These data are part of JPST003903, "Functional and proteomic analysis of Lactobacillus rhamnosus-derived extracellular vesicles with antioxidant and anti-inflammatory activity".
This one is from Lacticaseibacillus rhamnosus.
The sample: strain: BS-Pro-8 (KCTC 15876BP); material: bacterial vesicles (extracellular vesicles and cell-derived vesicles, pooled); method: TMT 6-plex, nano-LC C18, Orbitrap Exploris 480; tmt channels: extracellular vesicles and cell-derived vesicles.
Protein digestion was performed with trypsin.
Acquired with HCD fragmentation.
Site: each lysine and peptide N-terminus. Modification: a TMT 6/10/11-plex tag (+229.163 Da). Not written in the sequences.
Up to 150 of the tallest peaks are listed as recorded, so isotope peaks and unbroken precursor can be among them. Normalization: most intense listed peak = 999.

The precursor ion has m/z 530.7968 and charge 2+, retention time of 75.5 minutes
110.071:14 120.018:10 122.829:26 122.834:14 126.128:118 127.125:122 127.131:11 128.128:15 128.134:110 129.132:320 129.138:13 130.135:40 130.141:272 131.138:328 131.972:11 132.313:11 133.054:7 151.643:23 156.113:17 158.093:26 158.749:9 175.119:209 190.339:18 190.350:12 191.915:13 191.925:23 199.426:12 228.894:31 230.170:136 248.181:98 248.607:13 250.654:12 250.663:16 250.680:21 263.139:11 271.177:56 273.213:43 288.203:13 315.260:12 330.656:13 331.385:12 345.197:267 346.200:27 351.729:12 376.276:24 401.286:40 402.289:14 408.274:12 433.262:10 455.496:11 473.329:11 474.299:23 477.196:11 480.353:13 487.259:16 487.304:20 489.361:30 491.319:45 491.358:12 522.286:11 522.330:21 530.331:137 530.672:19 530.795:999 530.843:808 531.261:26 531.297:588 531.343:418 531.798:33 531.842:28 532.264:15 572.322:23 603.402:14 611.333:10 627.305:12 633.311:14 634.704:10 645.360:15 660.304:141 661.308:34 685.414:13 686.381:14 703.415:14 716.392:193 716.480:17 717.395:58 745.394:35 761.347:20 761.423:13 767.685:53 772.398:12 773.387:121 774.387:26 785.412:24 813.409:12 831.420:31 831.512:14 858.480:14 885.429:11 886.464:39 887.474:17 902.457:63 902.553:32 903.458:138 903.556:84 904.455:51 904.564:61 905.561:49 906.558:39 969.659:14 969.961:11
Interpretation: N(+0.98)ADEILR [0.90]; N(+0.98)ADELLR [0.05]
The I/L forms fit the peaks equally well.
Molecular formula: C42[13C]4H78N11[15N]O16; Calculated monoisotopic mass: 1059.5763 Da; Share of listed intensity explained: 59%; Bond coverage: 5 of 6; Neutral mass: 1059.579 Da
Assignments, assuming the first: 175.119 is y1 +R | 288.203 is y2 +L | 401.286 is y3 +I | 645.360 is y5 +DE | 716.392 is y6 +A | 345.197 is b1 +N(+0.98) | 660.304 is b4 +ADE | 773.387 is b5 +I | 886.464 is b6 +L | 158.093 is y1-NH3 | 271.177 is y2-NH3 | 745.394 is a5 | 858.480 is a6 | 522.286 is precursor-NH3(2+) | 530.795 is precursor(2+) | 230.170 is whole tag | 126.128 is reporter ion | 127.125 is reporter ion | 127.131 is reporter ion | 128.128 is reporter ion | 128.134 is reporter ion | 129.132 is reporter ion | 129.138 is reporter ion | 130.135 is reporter ion | 130.141 is reporter ion | 131.138 is reporter ion | 346.200 is b1 M+1 | 402.289 is y3 M+1 | 531.297 is precursor(2+) M+1 | 531.798 is precursor(2+) M+2 | 661.308 is b4 M+1 | 717.395 is y6 M+1 | 774.387 is b5 M+1 | 887.474 is b6 M+1